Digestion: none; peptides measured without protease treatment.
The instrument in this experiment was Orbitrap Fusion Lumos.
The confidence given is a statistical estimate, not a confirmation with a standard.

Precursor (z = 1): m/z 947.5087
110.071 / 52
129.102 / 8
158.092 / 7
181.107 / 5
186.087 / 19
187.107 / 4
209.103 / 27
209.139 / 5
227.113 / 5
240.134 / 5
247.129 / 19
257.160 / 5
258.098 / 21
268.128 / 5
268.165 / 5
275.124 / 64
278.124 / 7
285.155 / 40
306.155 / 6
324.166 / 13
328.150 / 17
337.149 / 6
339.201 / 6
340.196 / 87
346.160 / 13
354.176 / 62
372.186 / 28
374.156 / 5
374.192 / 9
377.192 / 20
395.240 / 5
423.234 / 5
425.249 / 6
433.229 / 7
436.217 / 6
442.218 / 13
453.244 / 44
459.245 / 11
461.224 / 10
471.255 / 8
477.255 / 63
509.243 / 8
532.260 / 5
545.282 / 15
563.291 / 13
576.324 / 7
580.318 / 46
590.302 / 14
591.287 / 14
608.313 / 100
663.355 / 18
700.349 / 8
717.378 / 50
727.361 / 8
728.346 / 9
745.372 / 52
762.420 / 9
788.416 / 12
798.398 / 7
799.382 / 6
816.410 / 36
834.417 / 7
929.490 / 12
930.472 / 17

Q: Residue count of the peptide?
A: 9 residues in total.

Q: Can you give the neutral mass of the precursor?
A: Subtract 1.00728 from the m/z and multiply the result by 1: 946.501 Da.

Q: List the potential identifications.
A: NAVSVHHAL
Confidence: 99%

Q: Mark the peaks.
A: y3+ at 340.20, y4+ at 477.26, y5+ at 576.32, y6+ at 663.36, y7+ at 762.42, b2+ at 186.09, b3+ at 285.16, b4+ at 372.19, b5+ at 471.26, b6+ at 608.31, b7+ at 745.37, b8+ at 816.41, y4-H2O+ at 459.25, b4-H2O+ at 354.18, b5-H2O+ at 453.24, b6-H2O+ at 590.30, b6-NH3+ at 591.29, b7-H2O+ at 727.36, b7-NH3+ at 728.35, b8-H2O+ at 798.40, b8-NH3+ at 799.38, a2+ at 158.09, a3+ at 257.16, a6+ at 580.32, a7+ at 717.38, a8+ at 788.42, parent-H2O+ at 929.49, parent-NH3+ at 930.47, HA-CO internal at 181.11, VS internal at 187.11, HA internal at 209.10, HH-CO internal at 247.13, HH internal at 275.12, SVH-H2O internal at 306.16, SVH internal at 324.17, HHA internal at 346.16, VHH internal at 374.19, VSVH internal at 423.23, SVHH internal at 461.22, imm. H at 110.07